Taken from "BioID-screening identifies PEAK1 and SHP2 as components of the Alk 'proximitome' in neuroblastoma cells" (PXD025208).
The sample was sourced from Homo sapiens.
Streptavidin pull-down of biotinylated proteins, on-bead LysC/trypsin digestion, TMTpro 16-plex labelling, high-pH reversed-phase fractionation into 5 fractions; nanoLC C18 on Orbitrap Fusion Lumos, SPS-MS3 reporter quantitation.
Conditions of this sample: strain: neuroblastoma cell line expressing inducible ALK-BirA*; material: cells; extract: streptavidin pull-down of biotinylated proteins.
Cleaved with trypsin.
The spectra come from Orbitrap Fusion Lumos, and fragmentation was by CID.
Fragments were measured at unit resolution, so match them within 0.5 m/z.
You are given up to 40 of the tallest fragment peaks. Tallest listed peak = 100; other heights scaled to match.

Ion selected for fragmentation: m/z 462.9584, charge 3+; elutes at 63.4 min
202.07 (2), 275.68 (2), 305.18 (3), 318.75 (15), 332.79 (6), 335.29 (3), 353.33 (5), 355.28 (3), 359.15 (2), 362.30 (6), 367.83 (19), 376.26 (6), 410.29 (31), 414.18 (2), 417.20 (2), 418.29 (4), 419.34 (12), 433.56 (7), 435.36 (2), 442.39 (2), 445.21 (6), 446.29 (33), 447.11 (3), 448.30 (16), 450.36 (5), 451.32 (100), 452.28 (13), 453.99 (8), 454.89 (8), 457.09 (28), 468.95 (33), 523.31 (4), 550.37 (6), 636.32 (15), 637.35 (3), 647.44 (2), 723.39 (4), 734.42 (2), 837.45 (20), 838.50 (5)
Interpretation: [+304.2071]-AFISNVK[+304.2071] - secure
Mass error: +0.4 ppm
Matched intensity: 69%
Backbone bonds with an ion: 5 of 6
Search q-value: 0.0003
From protein: Cytoskeleton-associated protein 5 (CKAP5, Q14008)
Residues: 755-761
Neutral mass: 1385.853 Da
Assignments: [(318.75, "b3^2"), (332.79, "y3^2"), (353.33, "b4-H2O^2"), (362.30, "b4^2"), (410.29, "b5-H2O^2"), (419.34, "b5^2"), (451.32, "y1"), (452.28, "y1 13C"), (457.09, "precursor-H2O^3"), (468.95, "b6^2"), (523.31, "b2"), (550.37, "y2"), (636.32, "b3"), (637.35, "b3 13C"), (723.39, "b4"), (734.42, "y4-NH3"), (837.45, "b5"), (838.50, "b5 13C")]